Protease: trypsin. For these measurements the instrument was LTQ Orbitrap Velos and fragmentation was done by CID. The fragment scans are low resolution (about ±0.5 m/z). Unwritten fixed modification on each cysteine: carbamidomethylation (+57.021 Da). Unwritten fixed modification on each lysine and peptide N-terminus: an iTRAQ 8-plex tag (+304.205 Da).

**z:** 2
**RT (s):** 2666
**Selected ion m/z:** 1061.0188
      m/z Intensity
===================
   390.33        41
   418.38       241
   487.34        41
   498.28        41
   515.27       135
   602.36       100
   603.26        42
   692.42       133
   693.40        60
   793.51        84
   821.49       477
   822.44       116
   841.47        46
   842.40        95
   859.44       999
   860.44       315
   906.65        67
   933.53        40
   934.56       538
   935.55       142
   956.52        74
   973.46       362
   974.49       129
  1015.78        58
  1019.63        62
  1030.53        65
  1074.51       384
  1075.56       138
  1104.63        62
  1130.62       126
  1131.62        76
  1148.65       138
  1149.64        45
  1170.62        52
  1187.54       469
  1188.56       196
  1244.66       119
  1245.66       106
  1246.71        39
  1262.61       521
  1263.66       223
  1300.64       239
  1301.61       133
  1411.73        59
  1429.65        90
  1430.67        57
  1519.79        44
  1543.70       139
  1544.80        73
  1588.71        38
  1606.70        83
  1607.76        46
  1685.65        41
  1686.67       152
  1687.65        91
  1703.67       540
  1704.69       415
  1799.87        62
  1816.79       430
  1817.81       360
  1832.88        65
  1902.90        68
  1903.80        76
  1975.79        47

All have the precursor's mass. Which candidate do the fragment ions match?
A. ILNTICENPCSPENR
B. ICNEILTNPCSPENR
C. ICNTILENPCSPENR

Choose B, ICNEILTNPCSPENR. b and y ions matched to peaks: 13 for A, 20 for B and 18 for C.

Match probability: 99%
Annotated peaks: a1 = 390.33, b1 or y3 = 418.38, y8++ = 487.34, y4-NH3 = 498.28, y4 = 515.27, y5 = 602.36, y5 13C = 603.26, b3 = 692.42, b3 13C = 693.40, a4 = 793.51, b4 = 821.49, b4 13C = 822.44, y7-H2O = 841.47, y7-NH3 = 842.40, y7 = 859.44, y7 13C = 860.44, a5 = 906.65, b5 = 934.56, b5 13C = 935.55, y8-NH3 = 956.52, y8 = 973.46, y8 13C = 974.49, a6 = 1019.63, b6-NH3 = 1030.53, y9 = 1074.51, y9 13C = 1075.56, b7-H2O = 1130.62, b7 = 1148.65, b7 13C = 1149.64, y10-NH3 = 1170.62, y10 = 1187.54, y10 13C = 1188.56, b8-H2O = 1244.66, b8 = 1262.61, b8 13C = 1263.66, y11 = 1300.64, y11 13C = 1301.61, y12-H2O = 1411.73, y12 = 1429.65, y12 13C = 1430.67, b10 = 1519.79, y13 = 1543.70, y13 13C = 1544.80, b11-H2O = 1588.71, b11 = 1606.70, b11 13C = 1607.76, y14-H2O = 1685.65, y14-NH3 = 1686.67, y14-NH3 13C = 1687.65, y14 = 1703.67, y14 13C = 1704.69, b13 = 1832.88